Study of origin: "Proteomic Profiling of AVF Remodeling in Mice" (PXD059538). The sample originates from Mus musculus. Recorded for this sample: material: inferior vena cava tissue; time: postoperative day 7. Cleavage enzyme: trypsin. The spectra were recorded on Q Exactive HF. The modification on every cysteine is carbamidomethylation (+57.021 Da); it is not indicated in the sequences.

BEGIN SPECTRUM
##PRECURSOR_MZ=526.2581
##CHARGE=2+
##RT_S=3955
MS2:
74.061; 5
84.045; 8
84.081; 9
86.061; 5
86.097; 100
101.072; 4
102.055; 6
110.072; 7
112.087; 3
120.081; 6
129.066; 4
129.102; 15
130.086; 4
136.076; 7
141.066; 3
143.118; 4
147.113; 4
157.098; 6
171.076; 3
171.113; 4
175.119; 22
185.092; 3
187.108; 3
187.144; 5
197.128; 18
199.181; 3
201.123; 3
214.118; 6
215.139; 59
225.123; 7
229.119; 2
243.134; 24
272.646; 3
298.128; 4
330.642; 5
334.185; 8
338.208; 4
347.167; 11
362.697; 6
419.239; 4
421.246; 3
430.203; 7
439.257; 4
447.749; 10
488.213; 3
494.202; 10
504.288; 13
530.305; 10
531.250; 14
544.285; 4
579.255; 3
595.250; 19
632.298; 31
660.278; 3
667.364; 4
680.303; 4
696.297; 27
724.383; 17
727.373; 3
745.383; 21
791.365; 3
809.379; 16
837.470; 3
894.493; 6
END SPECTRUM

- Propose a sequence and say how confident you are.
    ELLTTM(+15.99)GDR (near certain)

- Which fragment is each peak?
  74.061	immonium T
84.045	immonium E-H2O
86.097	immonium L/I
102.055	a1
112.087	immonium R-NH3
175.119	y1
215.139	a2
225.123	b2-H2O
243.134	b2
298.128	y5²⁺
338.208	b3-H2O
347.167	y3
430.203	y4-CH4SO
439.257	b4-H2O
494.202	y4
531.250	y5-CH4SO
595.250	y5
632.298	y6-CH4SO
696.297	y6
745.383	y7-CH4SO
791.365	y7-H2O
809.379	y7